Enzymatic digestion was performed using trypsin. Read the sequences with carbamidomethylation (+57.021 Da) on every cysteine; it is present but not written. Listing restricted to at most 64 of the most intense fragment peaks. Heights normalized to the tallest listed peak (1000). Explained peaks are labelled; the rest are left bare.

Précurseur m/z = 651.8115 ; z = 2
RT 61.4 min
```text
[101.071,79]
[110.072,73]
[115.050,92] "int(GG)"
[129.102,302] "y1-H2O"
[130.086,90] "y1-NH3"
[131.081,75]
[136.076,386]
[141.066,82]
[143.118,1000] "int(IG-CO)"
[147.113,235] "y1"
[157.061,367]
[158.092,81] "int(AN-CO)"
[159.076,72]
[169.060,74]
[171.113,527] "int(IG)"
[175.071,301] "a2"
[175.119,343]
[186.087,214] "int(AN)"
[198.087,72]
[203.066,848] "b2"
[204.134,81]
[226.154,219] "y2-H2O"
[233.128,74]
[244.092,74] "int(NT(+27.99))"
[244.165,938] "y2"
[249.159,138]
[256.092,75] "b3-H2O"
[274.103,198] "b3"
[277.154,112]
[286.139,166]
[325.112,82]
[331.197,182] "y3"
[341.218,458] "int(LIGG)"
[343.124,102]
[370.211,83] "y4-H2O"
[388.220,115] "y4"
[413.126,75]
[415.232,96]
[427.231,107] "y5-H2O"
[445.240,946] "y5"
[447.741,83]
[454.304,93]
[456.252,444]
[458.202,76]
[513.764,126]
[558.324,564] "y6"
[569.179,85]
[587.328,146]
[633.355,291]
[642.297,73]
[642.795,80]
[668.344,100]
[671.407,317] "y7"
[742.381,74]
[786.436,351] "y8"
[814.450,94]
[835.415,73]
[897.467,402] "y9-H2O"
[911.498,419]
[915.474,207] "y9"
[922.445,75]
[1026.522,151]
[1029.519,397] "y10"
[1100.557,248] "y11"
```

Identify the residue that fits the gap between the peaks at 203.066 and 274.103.
The residue matching the gap of 71.037 is alanine (A), residue mass 71.037.

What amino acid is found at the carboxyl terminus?
Lysine (K)

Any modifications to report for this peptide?
Yes. On the peptide: formylation on T5.

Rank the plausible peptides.
SDANT(+27.99)DLIGGSPK
Probability correct: 0.90

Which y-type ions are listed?
y1, y2, y3, y4, y5, y6, y7, y8, y9, y10 and y11.

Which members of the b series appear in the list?
b2 and b3.